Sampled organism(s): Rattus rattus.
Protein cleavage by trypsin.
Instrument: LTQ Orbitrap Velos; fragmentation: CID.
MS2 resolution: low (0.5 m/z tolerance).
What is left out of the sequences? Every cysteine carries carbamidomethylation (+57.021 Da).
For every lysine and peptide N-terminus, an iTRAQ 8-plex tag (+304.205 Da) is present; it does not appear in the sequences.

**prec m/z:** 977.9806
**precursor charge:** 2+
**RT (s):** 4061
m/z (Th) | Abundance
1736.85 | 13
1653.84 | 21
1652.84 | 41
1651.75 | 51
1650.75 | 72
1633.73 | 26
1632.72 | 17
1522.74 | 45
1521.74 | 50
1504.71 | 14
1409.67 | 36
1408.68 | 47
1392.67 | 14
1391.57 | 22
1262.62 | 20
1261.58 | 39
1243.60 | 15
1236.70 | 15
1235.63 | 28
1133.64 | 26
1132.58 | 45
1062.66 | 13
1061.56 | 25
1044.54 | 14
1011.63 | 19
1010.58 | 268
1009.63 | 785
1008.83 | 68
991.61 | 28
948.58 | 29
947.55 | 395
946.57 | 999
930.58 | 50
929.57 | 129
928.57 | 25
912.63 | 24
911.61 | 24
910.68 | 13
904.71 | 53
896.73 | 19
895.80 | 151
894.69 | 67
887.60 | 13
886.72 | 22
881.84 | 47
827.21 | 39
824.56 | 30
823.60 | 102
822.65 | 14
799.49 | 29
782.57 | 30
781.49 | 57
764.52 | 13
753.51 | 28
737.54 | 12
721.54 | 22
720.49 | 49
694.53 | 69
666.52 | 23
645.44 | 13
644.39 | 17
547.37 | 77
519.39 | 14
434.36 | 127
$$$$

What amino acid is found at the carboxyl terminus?
Phenylalanine, written F.

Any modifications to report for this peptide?
No, none to report.

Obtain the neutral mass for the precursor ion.
Subtract 1.00728 from the m/z and multiply the result by 2: 1953.947 Da.

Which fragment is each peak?
  720.49 y5+
  946.57 y7+
  1061.56 y8+
  1132.58 y9+
  1261.58 y10+
  1408.68 y11+
  434.36 b1+
  694.53 b3+
  823.60 b4+
  894.69 b5+
  1009.63 b6+
  1235.63 b8+
  895.80 b12++
  928.57 y7-H2O+
  929.57 y7-NH3+
  991.61 b6-H2O+
  666.52 a3+
  721.54 y5+ M+1
  824.56 b4+ M+1
  930.58 y7-NH3+ M+1
  947.55 y7+ M+1
  1010.58 b6+ M+1
  1062.66 y8+ M+1
  1133.64 y9+ M+1
  1236.70 b8+ M+1
  1262.62 y10+ M+1
  1409.67 y11+ M+1

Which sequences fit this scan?
ELFEADPERFNHF, near certain

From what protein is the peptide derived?
Glucose-6-phosphate isomerase (Gpi, Q6P6V0, Rattus norvegicus), residues 28 to 40.

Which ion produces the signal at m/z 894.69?
Peak at m/z 894.69, assigned b5+: the first 5 residues (ELFEA), charge 1+.

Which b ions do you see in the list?
b1, b3, b4, b5, b6, b8 and b12.

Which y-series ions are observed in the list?
y5, y7, y8, y9, y10 and y11.